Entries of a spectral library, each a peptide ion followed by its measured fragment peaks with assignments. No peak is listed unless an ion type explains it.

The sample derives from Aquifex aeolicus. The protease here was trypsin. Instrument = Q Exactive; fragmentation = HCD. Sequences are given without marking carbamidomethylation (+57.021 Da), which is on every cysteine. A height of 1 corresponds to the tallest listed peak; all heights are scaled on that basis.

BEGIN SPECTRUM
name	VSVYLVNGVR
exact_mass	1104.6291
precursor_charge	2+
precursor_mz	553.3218
157.098  0.07 (GV internal)
159.112  0.30 (a2)
169.097  0.18 (b2-H2O)
175.119  0.08 (y1)
185.165  0.18 (LV-CO internal)
187.108  0.27 (b2)
213.160  0.07 (LV internal)
235.143  0.11 (VY-CO internal)
263.138  0.09 (VY internal)
268.166  0.29 (b3-H2O)
286.175  0.09 (b3)
350.172  0.08 (SVY internal)
428.227  0.08 (y4-NH3)
445.250  0.20 (y4)
544.320  0.54 (y5)
657.403  0.63 (y6)
820.467  1.00 (y7)
919.534  0.32 (y8)
1006.559  0.42 (y9)
END SPECTRUM
Probability: 0.99

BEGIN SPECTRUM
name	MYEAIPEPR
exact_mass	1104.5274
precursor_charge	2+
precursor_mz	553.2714
157.109  0.05 (y1-H2O)
158.092  0.06 (y1-NH3)
175.119  0.43 (y1)
249.637  0.04 (y4++)
255.145  0.13 (y2-NH3)
267.116  1.00 (a2)
272.171  0.62 (y2)
295.112  0.28 (b2)
364.150  0.16 (YEA internal)
424.152  0.23 (b3)
481.243  0.04 (y4-NH3)
495.190  0.18 (b4)
498.267  0.99 (y4)
611.351  0.20 (y5)
682.388  0.48 (y6)
793.415  0.08 (y7-H2O)
811.430  0.79 (y7)
974.494  0.19 (y8)
END SPECTRUM
Probability: 0.99

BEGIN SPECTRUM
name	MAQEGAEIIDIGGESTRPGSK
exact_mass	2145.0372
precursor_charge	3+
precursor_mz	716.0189
175.089  0.24 (a2)
200.103  0.14 (AQ internal)
201.123  0.06 (ID-CO internal)
203.085  0.19 (b2)
227.174  0.06 (II internal)
229.118  0.05 (ID internal)
243.134  0.07 (EI internal)
258.108  0.23 (QE internal)
314.171  0.06 (AEI internal)
331.143  0.21 (b3)
342.204  0.06 (IID internal)
371.192  0.10 (y4-NH3)
387.151  0.09 (EGAE internal)
388.220  0.13 (y4)
460.189  0.10 (b4)
488.245  0.12 (y10++)
544.790  0.18 (y11++)
588.253  0.08 (b6)
602.301  0.14 (y12++)
658.843  0.21 (y13++)
732.403  0.16 (y7)
779.905  0.19 (y15++)
815.427  0.09 (y16++)
830.378  0.07 (b8)
843.934  0.51 (y17++)
899.443  0.14 (y18-H2O++)
908.460  0.34 (y18++)
918.466  0.24 (y9)
963.984  0.18 (y19-NH3++)
972.481  0.10 (y19++)
972.989  0.15 (y19++ M+1)
975.484  1.00 (y10)
1008.012  0.12 (y20++)
1088.575  0.37 (y11)
1203.593  0.38 (y12)
1316.680  0.28 (y13)
END SPECTRUM
Probability: 0.99